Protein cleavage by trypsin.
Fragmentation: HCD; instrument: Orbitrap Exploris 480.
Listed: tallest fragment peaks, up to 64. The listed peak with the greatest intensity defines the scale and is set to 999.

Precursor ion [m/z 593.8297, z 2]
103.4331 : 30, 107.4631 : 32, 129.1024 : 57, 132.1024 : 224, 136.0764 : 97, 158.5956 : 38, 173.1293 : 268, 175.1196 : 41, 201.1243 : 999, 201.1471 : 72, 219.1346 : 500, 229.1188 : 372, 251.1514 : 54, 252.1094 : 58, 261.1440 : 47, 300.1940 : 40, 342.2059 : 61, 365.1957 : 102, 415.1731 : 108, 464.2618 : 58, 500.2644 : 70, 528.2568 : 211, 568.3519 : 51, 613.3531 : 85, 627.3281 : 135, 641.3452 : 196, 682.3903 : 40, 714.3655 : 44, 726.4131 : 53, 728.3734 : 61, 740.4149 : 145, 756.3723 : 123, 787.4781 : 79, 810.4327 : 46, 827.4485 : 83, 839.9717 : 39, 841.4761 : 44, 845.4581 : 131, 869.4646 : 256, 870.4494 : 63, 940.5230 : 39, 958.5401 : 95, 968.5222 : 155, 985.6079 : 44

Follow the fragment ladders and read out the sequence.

The 2+ precursor ion, m/z 593.8297, has neutral mass 1185.645 Da.

y ions: C-terminus first, starting mass water plus a proton (19.018):
y1 132.1024: +113.0846 = L/I
y2 219.1346: +87.0322 = S
y(n) 568.3519: +349.2173 = a stretch that the mass alone does not identify
y(n) 682.3903: +114.0384 = N
y(n) 845.4581: +163.0678 = Y
y(n) 958.5401: +113.0820 = L/I
Last y ion to whole peptide (MH+): 228.11 = a mass that would fit D + L/I, or E + V, or M + P

b ladder, starting at 1.007 for a proton, read from the N-terminus:
b2 229.1188: +228.1115 = a mass that would fit D + L/I, or E + V, or M + P
b3 342.2059: +113.0871 = L/I
b(n) 756.3723: +414.1664 = a stretch that the mass alone does not identify
b(n) 869.4646: +113.0923 = L/I
b(n) 968.5222: +99.0576 = V
What remains between the final b ion and the whole peptide (MH+, less water)? 200.12 = a mass that would fit L/I + S, or T + V

The complement of y 568.3519 lies 137.06 from b 756.3723: H

So far the sequence reads (228.1115 Da)LYNHLVSL, with masses in place of the unread parts. Each L may be isoleucine.

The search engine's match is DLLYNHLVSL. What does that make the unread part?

Gap 228.1115 -> DL (228.111)
The whole peptide comes to 1185.639 Da, against 1185.645 measured.

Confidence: firm
Assigned peaks: {"y1": 132.1024, "immonium Y": 136.0764, "a2": 201.1243, "y2": 219.1346, "b2": 229.1188, "internal HL": 251.1514, "internal NH": 252.1094, "y3-H2O": 300.1940, "b3": 342.2059, "internal NHL": 365.1957, "internal YNH": 415.1731, "internal NHLV": 464.2618, "internal LYNH": 528.2568, "y5": 568.3519, "y6": 682.3903, "a6": 728.3734, "b6": 756.3723, "y7-H2O": 827.4485, "y7": 845.4581, "b7": 869.4646, "y8-H2O": 940.5230, "y8": 958.5401, "b8": 968.5222}